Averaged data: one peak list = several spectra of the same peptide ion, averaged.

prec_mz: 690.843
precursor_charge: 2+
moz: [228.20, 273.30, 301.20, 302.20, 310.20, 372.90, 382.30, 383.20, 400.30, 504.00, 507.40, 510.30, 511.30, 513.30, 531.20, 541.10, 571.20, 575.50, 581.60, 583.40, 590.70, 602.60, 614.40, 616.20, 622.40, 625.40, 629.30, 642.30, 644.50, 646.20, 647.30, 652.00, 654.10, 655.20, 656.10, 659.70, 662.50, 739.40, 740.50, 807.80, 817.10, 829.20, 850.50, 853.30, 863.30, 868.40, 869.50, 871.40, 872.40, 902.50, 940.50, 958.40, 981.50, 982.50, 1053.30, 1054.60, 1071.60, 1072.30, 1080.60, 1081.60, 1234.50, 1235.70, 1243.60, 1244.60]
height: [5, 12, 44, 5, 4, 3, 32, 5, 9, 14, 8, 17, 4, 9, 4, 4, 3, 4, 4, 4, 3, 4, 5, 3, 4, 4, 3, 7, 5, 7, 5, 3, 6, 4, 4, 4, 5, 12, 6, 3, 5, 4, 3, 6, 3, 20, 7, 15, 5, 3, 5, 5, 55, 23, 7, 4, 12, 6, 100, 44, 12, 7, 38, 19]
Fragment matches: 273.30 = a2, 301.20 = b2, 310.20 = y2, 382.30 = b3-18, 400.30 = b3, 510.30 = y4, 511.30 = y4+i, 513.30 = b4, 622.40 = y10(2+), 625.40 = y5, 642.30 = b5, 739.40 = y6, 740.50 = y6+i, 850.50 = y7-18, 853.30 = b7-18, 868.40 = y7, 869.50 = y7+i, 871.40 = b7, 872.40 = b7+i, 940.50 = b8-18, 958.40 = b8, 981.50 = y8, 982.50 = y8+i, 1071.60 = b9, 1080.60 = y9, 1081.60 = y9+i, 1234.50 = b10, 1235.70 = b10+i, 1243.60 = y10, 1244.60 = y10+i
Candidate: HYVLENDSLYK [99%]
Modified residues: none | Calculated monoisotopic mass: 1379.6721 Da | Bond coverage: 10 of 10

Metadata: Taxon: Schizosaccharomyces pombe. Fragmented by CID. MS2 resolution: low (0.5 m/z tolerance).